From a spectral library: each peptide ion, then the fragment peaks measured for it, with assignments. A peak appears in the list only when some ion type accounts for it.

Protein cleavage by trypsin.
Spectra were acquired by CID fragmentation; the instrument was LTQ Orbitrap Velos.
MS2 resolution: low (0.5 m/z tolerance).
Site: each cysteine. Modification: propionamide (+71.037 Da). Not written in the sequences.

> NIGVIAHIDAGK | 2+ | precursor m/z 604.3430
200.07	7% <a(2)>
228.05	9% <b(2)>
275.09	7% <y(3)>
285.09	8% <b(3)>
384.18	8% <b(4)>
390.11	4% <y(4)>
490.89	33% <y(10)++>
547.38	20% <y(11)++>
551.30	5% <b(6)-NH3>
595.47	100% <precursor-H2O++>
640.35	10% <y(6)>
641.42	3% <y(6) isotope>
711.38	23% <y(7)>
712.37	6% <y(7) isotope>
818.54	4% <b(8)>
824.46	33% <y(8)>
825.48	11% <y(8) isotope>
923.51	4% <y(9)>
933.50	11% <b(9)>
934.61	4% <b(9) isotope>
980.54	35% <y(10)>
981.55	13% <y(10) isotope>
Estimated probability: 99%

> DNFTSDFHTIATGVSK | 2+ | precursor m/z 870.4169
390.24	11% <y(4)>
491.32	22% <y(5)>
562.37	48% <y(6)>
563.42	9% <y(6) isotope>
631.92	17% <y(12)++>
675.54	33% <y(7)>
680.38	9% <b(6)>
682.39	33% <y(13)++>
756.17	56% <y(14)++>
776.51	52% <y(8)>
777.68	16% <y(8) isotope>
804.16	48% <y(15)-H2O++>
813.16	100% <y(15)++>
827.37	9% <b(7)>
861.39	45% <precursor-H2O++>
913.58	69% <y(9)>
914.65	17% <y(9) isotope>
964.45	37% <b(8)>
965.53	10% <b(8) isotope>
1042.60	14% <y(10)-H2O>
1060.70	63% <y(10)>
1061.75	20% <y(10) isotope>
1065.50	21% <b(9)>
1066.46	10% <b(9) isotope>
1160.59	26% <b(10)-H2O>
1161.63	12% <b(10)-H2O isotope>
1175.71	29% <y(11)>
1176.70	20% <y(11) isotope>
1178.60	31% <b(10)>
1179.60	16% <b(10) isotope>
1249.63	24% <b(11)>
1250.63	12% <b(11) isotope>
1262.75	47% <y(12)>
1263.67	27% <y(12) isotope>
1332.62	13% <b(12)-H2O>
1363.74	26% <y(13)>
1364.76	13% <y(13) isotope>
1407.71	9% <b(13)>
1506.74	31% <b(14)>
1507.84	19% <b(14) isotope>
Estimated probability: 99%

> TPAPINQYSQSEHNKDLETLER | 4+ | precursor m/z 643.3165
270.08	3% <b(3)>
480.41	2% <b(5)>
518.37	8% <y(4)>
519.34	2% <y(4) isotope>
576.30	16% <b(6)-H2O>
594.11	39% <b(11)++ or b(6)>
630.37	3% <y(5)-NH3>
704.49	2% <b(7)-H2O>
722.49	5% <b(7)>
723.45	2% <b(7) isotope>
735.79	11% <y(12)++ or y(18)+++>
760.53	3% <y(6)>
761.91	10% <y(19)-H2O+++>
768.09	100% <y(19)+++>
785.85	8% <y(20)-H2O+++ or y(20)-NH3+++>
791.74	64% <y(20)+++>
800.12	8% <y(13)++>
824.06	10% <y(21)+++>
843.68	22% <y(14)++>
848.69	3% <b(15)++>
875.53	2% <y(7)>
924.99	5% <y(15)++>
1046.31	7% <y(17)++>
Estimated probability: 99%

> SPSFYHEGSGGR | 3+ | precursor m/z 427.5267
185.04	12% <b(2)>
254.17	2% <b(3)-H2O>
350.27	7% <y(7)++>
398.62	60% <y(11)+++>
415.71	13% <b(7)-H2O++>
431.85	4% <y(8)++>
433.25	5% <y(5)>
505.39	17% <y(9)++>
539.90	33% <y(10)-H2O++>
548.93	100% <y(10)++>
553.88	3% <b(11)++>
562.29	7% <y(6)>
563.31	1% <y(6) isotope>
588.37	10% <y(11)-H2O++>
597.45	9% <y(11)++>
Estimated probability: 99%